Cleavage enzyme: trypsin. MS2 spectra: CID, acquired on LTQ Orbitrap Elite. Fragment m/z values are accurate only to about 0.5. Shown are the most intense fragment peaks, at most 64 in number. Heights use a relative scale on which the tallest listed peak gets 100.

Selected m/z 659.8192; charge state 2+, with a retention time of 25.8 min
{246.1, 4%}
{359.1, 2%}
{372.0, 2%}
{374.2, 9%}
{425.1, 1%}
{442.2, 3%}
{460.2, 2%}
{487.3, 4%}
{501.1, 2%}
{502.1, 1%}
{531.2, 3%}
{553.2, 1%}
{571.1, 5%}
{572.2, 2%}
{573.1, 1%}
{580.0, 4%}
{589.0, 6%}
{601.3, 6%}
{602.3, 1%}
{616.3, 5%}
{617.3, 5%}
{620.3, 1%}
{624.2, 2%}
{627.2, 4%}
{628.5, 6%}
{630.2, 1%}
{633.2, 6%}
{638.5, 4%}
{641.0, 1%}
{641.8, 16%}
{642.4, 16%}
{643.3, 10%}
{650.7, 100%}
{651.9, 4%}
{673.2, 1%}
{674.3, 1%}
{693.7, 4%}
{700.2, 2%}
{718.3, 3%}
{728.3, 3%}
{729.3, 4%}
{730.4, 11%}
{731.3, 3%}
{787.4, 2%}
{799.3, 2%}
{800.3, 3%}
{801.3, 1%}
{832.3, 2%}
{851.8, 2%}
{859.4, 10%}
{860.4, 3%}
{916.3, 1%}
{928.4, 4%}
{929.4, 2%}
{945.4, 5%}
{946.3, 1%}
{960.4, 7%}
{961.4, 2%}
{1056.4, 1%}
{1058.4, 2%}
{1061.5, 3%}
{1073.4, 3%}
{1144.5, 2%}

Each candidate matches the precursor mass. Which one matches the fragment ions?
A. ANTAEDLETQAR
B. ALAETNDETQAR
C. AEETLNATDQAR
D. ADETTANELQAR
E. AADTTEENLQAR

E: AADTTEENLQAR. b and y ions matched in the spectrum: 11 for A, 6 for B, 7 for C, 13 for D and 18 for E.

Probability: 99%
Ions assigned: y2+ at 246.1; y3+ at 374.2; y4+ at 487.3; y5+ at 601.3; y6+ at 730.4; y7+ at 859.4; y8+ at 960.4; y9+ at 1061.5; y9++ at 531.2; b4+ at 359.1; b5+ at 460.2; b7+ at 718.3; b8+ at 832.3; b9+ at 945.4; b10+ at 1073.4; b5-H2O+ at 442.2; b6-H2O+ at 571.1; b9-NH3+ at 928.4; prec-H2O++ at 650.7; y5+ isotope at 602.3; y6+ isotope at 731.3; y7+ isotope at 860.4; b9-NH3+ isotope at 929.4; b9+ isotope at 946.3; y8+ isotope at 961.4